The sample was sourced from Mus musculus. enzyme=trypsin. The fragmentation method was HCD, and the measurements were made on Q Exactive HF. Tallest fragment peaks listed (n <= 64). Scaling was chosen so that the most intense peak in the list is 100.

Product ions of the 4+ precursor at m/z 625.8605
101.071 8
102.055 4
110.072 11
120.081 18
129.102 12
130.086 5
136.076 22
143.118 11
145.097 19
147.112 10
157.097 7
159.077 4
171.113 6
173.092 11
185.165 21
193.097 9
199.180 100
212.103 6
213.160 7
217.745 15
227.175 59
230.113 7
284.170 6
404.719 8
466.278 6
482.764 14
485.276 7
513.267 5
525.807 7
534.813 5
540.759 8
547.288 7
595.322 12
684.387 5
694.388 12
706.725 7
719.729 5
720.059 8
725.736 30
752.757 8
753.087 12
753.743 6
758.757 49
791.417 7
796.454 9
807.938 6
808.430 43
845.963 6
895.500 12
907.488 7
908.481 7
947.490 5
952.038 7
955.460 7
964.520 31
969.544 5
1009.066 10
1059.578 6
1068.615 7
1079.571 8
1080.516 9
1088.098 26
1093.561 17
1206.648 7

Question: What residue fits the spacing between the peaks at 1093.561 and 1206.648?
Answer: A difference of 113.087 is observed; it matches leucine or isoleucine (L/I), residue mass 113.084.

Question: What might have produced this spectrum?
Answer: ILVGTNLVRLSQLEGVNVERYK (near certain)

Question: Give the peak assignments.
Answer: 101.071 (imm Q); 102.055 (imm E); 129.102 (y1-H2O); 130.086 (y1-NH3); 136.076 (imm Y); 147.112 (y1); 157.097 (internal VG); 159.077 (internal GT); 185.165 (internal LV-CO); 199.180 (a2); 213.160 (internal LV); 227.175 (b2); 404.719 (y6++); 466.278 (y3); 482.764 (y8++); 547.288 (y9++); 595.322 (y4); 694.388 (y5); 706.725 (y18+++); 725.736 (y19+++); 758.757 (y20+++); 791.417 (y6-NH3); 796.454 (y21+++); 808.430 (y6); 845.963 (y14++); 895.500 (y15++); 907.488 (y7); 947.490 (y8-NH3); 952.038 (y16++); 964.520 (y8); 1009.066 (y17++); 1059.578 (y18++); 1079.571 (y19-NH3++); 1088.098 (y19++); 1093.561 (y9); 1206.648 (y10)

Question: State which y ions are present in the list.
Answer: y1, y3, y4, y5, y6, y7, y8, y9, y10, y14, y15, y16, y17, y18, y19, y20 and y21.

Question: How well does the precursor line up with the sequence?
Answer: Error -1.8 ppm vs. calculated m/z 625.8616.

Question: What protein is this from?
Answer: Vacuolar protein sorting-associated protein 35 (Vps35, Q9EQH3), residues 218 to 239.

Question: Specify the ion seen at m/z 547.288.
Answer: The ion y9++ gives the peak at m/z 547.288; it corresponds to the last 9 residues (EGVNVERYK), charge 2+.